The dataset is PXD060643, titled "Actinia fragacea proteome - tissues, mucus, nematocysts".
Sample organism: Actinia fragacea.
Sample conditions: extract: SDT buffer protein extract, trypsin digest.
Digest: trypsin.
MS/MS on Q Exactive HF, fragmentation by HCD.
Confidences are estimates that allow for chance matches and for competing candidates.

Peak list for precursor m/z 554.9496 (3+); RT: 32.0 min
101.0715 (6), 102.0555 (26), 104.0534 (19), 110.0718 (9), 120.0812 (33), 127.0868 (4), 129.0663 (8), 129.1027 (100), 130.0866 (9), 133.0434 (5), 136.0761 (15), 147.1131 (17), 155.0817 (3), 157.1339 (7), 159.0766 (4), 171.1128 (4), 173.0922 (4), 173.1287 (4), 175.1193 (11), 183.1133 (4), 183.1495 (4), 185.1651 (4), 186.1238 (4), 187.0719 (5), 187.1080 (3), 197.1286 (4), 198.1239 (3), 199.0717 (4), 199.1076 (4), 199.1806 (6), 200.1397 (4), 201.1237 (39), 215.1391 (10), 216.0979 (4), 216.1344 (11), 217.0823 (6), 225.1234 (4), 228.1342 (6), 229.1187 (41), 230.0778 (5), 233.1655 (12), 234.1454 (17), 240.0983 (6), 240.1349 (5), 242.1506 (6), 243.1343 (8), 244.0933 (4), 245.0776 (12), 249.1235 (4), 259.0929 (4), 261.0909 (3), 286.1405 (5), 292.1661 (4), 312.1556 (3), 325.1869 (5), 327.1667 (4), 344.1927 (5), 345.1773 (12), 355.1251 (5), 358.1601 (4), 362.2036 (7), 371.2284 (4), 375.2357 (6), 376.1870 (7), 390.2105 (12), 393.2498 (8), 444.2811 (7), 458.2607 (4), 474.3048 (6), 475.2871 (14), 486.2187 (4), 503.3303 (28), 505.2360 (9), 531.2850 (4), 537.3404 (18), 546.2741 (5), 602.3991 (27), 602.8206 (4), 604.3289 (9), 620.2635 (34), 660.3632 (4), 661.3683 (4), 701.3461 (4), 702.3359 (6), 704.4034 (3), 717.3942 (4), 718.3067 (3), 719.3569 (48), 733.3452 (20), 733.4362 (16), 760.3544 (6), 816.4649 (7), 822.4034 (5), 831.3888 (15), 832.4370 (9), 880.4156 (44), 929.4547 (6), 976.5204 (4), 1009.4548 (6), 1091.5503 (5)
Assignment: IKEMEEALN[+0.9840]ELQSK
Confidence: confident
Molecular formula: C70H119N17O27S; Calculated monoisotopic mass: 1661.8182 Da; Cleavages seen: 9 of 13; From protein: Major antigen-like (LOC116302485, A0A6P8ILG1); Location: 2108-2121
Annotated peaks: [(147.1131, "y1"), (234.1454, "y2"), (362.2036, "y3"), (475.2871, "y4"), (604.3289, "y5"), (719.3569, "y6"), (832.4370, "y7"), (371.2284, "b3"), (760.3544, "b6"), (831.3888, "b7"), (129.1027, "y1-H2O"), (130.0866, "y1-NH3"), (216.1344, "y2-H2O"), (344.1927, "y3-H2O"), (345.1773, "y3-NH3"), (173.0922, "y3-NH3^2"), (458.2607, "y4-NH3"), (701.3461, "y6-H2O"), (702.3359, "y6-NH3"), (358.1601, "internal LN[+0.9840]E"), (486.2187, "internal N[+0.9840]ELQ"), (101.0715, "imm Q"), (102.0555, "imm E"), (104.0534, "imm M")]